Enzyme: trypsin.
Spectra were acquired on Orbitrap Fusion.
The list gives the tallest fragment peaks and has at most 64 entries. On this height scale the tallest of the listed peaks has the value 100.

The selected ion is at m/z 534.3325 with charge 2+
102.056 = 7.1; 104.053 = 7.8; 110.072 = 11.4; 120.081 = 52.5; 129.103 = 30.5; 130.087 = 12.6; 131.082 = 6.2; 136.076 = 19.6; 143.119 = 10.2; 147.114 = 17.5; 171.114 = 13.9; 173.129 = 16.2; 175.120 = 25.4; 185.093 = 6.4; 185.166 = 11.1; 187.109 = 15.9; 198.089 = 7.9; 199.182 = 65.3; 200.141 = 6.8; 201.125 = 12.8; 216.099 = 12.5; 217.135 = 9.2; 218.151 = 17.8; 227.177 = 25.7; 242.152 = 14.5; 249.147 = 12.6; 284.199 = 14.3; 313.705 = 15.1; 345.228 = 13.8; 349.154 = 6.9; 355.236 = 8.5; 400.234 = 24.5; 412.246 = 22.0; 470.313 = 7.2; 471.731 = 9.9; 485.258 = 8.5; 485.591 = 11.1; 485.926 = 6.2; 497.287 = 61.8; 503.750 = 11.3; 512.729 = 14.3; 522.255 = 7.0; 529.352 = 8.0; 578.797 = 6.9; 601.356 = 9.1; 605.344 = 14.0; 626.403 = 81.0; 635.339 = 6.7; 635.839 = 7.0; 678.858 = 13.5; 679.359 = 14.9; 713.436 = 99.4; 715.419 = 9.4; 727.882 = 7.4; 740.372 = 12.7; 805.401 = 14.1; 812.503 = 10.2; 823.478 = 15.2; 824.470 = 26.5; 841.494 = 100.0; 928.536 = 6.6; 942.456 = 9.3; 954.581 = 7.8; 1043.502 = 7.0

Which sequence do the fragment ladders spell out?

The precursor, m/z 534.3325 with charge state 2+, has neutral mass 1066.650 Da.

y series (read from the C-terminus; start 19.018, water plus a proton):
y1 175.120: +156.102 = R
y3 345.228: +170.108 = a gap that fits A + V, or G + L/I (order open)
y5 529.352: +184.124 = a gap that fits A + L/I (order open)
y6 626.403: +97.051 = P
y7 713.436: +87.033 = S
y8 841.494: +128.058 = Q
y9 954.581: +113.087 = L/I
From the final y ion to the full peptide (MH+): 113.08 = L/I

From the N-terminus, the b series, with one proton (1.007) as its origin:
b2 227.177: +226.170 = perhaps L/I + L/I
b3 355.236: +128.059 = Q

So far the sequence reads LLQSP(184.124 Da)(170.108 Da)R, with masses in place of the unread parts. Any L could be I.

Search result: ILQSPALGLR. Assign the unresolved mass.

- AL: calculated 184.121, observed 184.124
- GL: calculated 170.106, observed 170.108
Whole peptide: calculated 1066.650 Da, measured 1066.650.

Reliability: secure, 99%
Fragment assignments: {"y(8)": 841.494, "y(7)": 713.436, "y(6)": 626.403, "a(2)": 199.182, "y(8)-NH3": 824.470, "b(2)": 227.177, "y(1)": 175.120, "y(8)-H2O^2": 412.246, "y(8)-H2O": 823.478, "y(6)^2": 313.705, "internal LQ": 242.152, "internal LGL": 284.199, "internal LG": 171.114, "y(3)": 345.228, "internal QS": 216.099, "internal LG-CO": 143.119, "b(3)": 355.236, "y(5)": 529.352, "internal QS-H2O": 198.089, "y(9)": 954.581, "internal SP": 185.093}